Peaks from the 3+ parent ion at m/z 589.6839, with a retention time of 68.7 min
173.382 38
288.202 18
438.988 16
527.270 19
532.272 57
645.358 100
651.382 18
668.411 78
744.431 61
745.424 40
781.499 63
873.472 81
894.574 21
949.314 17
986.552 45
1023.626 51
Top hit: KLQAQVLLEVIDEIR
Certainty: very strong
Could also be: none
Modifications: none; Chemical formula: C79H139N21O24; Theoretical neutral mass: 1766.0302 Da; Precursor mass error: -0.2 ppm; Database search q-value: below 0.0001; Measured neutral mass: 1766.030 Da
Identified fragments:
| m/z | ion |
|---|---|
| 288.202 | y2 |
| 532.272 | y4 |
| 645.358 | y5 |
| 651.382 | b6-NH3 |
| 668.411 | b6 |
| 744.431 | y6 |
| 781.499 | b7 |
| 873.472 | y7 |
| 894.574 | b8 |
| 986.552 | y8 |
| 1023.626 | b9 |

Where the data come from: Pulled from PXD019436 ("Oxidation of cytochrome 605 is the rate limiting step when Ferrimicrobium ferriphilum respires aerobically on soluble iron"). The sample was sourced from Ferrimicrobium acidiphilum DSM 19497. The peptides result from digestion with trypsin. Spectra from Orbitrap Fusion, fragmentation method HCD.